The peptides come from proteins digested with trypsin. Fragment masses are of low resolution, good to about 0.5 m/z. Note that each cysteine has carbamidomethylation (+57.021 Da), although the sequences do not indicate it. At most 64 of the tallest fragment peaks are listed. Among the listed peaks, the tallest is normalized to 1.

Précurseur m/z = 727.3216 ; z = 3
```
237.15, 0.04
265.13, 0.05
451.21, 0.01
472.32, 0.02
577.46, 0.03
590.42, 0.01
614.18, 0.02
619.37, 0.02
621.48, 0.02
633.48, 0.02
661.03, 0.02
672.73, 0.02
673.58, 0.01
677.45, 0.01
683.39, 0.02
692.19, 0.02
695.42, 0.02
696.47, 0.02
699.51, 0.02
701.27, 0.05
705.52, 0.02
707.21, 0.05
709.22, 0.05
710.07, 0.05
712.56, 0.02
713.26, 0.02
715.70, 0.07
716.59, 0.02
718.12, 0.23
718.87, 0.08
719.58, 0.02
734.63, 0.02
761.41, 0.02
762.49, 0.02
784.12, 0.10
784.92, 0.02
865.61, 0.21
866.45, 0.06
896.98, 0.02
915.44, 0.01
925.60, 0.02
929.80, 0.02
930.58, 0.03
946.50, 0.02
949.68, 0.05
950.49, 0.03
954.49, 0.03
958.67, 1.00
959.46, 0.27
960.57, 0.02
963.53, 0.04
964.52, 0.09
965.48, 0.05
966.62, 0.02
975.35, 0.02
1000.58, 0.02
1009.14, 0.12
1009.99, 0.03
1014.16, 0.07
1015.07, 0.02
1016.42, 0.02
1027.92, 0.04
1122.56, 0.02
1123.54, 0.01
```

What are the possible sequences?
YTGEYVCQYTENSLHTSK (99%)

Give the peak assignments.
y(12)++ = 734.63, y(13)++ = 784.12, y(14)++ = 865.61, y(16)++ = 958.67, y(17)++ = 1009.14, b(2) = 265.13, a(2) = 237.15

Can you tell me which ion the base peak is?
m/z 958.67 is assigned as y(16)++, that is, the last 16 residues (GEYVCQYTENSLHTSK), charge 2+.

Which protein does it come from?
receptor protein-tyrosine kinase (A0A8W8LMA4), residues 204 to 221 (shared; other genes: 1).

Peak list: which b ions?
b2.

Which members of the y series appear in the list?
y12, y13, y14, y16 and y17.